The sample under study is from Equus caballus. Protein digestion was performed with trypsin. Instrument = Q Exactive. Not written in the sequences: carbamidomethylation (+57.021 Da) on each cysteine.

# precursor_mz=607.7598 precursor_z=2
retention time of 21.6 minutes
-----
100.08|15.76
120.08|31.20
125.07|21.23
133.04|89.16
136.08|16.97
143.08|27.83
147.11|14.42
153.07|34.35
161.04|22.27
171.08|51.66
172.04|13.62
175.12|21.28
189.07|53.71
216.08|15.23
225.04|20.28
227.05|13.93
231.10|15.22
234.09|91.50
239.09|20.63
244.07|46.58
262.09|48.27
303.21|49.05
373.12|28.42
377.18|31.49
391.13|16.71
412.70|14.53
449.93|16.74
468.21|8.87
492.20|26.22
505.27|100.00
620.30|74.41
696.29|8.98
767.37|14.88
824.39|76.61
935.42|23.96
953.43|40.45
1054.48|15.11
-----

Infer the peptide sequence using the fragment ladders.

At charge 2+, a precursor m/z of 607.7598 gives a neutral mass of 1213.505 Da.

y ions: C-terminus first, starting mass water plus a proton (19.018):
y1 147.11: +128.09 = K
y2 303.21: +156.10 = R
y4 505.27: +202.06 = perhaps A + M, or D + S (order unknown)
y5 620.30: +115.03 = tentatively D
y6 767.37: +147.07 = F
y7 824.39: +57.02 = G
y8 953.43: +129.04 = E
y9 1054.48: +101.05 = T
Delta (MH+ - last y): 160.03 = C(+57.02)

b series from the N-terminal end, starting value H+ (1.007):
b2 262.09: +261.08 = perhaps C(+57.02) + T, or M(+15.99) + N (order unknown)
b3 391.13: +129.04 = E

That gives CTEGF[115.03 Da][202.06 Da]RK; these steps do not settle the rest.

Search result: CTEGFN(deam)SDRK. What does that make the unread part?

N(deam) weighs 115.027, for the gap of 115.03.
SD weighs 202.059, for the gap of 202.06.
The whole peptide comes to 1213.503 Da, against 1213.505 measured.

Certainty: 0.99
Fragment ions: 120.08 Imm-F; 133.04 a1; 147.11 y1; 231.10 TE internal; 234.09 a2; 244.07 b2-H2O; 262.09 b2; 303.21 y2; 373.12 b3-H2O; 391.13 b3; 412.70 y7^2; 468.21 y8-H2O^2; 505.27 y4; 620.30 y5; 767.37 y6; 824.39 y7; 935.42 y8-H2O; 953.43 y8; 1054.48 y9